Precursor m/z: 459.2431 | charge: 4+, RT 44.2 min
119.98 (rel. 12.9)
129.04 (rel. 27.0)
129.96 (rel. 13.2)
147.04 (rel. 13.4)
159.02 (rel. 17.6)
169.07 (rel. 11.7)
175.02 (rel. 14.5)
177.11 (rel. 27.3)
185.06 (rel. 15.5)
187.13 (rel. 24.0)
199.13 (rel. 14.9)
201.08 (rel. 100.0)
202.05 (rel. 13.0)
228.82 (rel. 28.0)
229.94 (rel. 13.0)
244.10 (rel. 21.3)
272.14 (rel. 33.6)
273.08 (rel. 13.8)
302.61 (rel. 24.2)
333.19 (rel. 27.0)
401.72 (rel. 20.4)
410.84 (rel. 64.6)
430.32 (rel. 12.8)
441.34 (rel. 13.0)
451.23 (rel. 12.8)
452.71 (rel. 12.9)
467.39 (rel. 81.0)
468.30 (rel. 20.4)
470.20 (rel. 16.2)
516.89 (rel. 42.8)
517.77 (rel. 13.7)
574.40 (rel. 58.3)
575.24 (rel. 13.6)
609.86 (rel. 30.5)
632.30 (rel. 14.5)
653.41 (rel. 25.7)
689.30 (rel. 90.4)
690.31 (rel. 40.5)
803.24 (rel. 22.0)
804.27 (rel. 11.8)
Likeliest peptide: (cam)-FKPVSADVITDRDTGR
How sure: tentative
Observed mass: 1832.943 Da
Matched peaks:
* 119.98 = imm(F)
* 175.02 = y1+
* 177.11 = a1+
* 302.61 = y5++
* 333.19 = y3+ or b2+
* 401.72 = b7++
* 410.84 = y7++
* 430.32 = b3+
* 451.23 = b8++
* 467.39 = y8++
* 516.89 = y9++
* 574.40 = y10++
* 609.86 = y11++
* 653.41 = y12++

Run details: Material from Exaiptasia diaphana was analysed. Experimental condition: material: host tissue fraction (symbionts removed). Cleavage enzyme: trypsin. Instrument and fragmentation method: Orbitrap Fusion Lumos, HCD. Low-resolution MS/MS; allow 0.5 m/z on fragment masses.